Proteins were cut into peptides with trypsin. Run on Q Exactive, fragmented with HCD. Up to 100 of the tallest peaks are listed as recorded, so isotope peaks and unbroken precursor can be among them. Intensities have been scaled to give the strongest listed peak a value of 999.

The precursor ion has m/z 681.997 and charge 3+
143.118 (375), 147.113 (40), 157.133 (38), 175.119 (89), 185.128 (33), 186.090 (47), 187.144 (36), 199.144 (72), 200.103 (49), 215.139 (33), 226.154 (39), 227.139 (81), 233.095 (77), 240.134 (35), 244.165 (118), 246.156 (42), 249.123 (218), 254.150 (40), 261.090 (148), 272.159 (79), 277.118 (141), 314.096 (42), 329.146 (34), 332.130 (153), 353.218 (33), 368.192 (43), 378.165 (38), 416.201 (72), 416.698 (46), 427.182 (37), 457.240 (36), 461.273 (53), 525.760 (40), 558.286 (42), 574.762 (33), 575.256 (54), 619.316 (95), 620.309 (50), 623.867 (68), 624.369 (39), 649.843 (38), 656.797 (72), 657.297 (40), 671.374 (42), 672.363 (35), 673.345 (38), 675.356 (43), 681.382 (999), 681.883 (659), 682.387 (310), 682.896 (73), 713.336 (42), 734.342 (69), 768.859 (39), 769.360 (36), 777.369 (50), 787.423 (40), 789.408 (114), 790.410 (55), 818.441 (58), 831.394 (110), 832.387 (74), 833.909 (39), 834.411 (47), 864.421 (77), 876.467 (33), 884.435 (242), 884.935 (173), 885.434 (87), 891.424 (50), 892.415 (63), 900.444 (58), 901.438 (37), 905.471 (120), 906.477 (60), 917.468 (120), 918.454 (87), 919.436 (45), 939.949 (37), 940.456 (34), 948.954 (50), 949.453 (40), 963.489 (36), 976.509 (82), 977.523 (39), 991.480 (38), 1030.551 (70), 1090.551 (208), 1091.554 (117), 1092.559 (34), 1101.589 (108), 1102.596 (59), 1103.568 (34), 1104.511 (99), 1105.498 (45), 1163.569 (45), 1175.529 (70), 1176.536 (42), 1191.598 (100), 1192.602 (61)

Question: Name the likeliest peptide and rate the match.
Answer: FETLQLHAGQ[+0.9840]SPDSATNAR 0.95

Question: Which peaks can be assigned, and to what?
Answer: 175.12 is y1, 246.16 is y2, 734.34 is y7, 831.39 is y8, 416.20 is y8^2+, 1175.53 is y12, 656.80 is y13^2+, 777.37 is y15^2+, 833.91 is y16^2+, 884.44 is y17^2+, 948.95 is y18^2+, 277.12 is b2, 378.17 is b3, 713.34 is b13^2+, 768.86 is y15-NH3^2+, 939.95 is y18-H2O^2+, 249.12 is a2, 657.30 is y13^2+ M+1, 769.36 is y15-NH3^2+ M+1, 834.41 is y16^2+ M+1, 884.94 is y17^2+ M+1, 885.43 is y17^2+ M+2, 940.46 is y18-H2O^2+ M+1, 949.45 is y18^2+ M+1, 1176.54 is y12 M+1

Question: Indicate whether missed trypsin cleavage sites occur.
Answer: None.

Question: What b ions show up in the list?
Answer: b2, b3 and b13.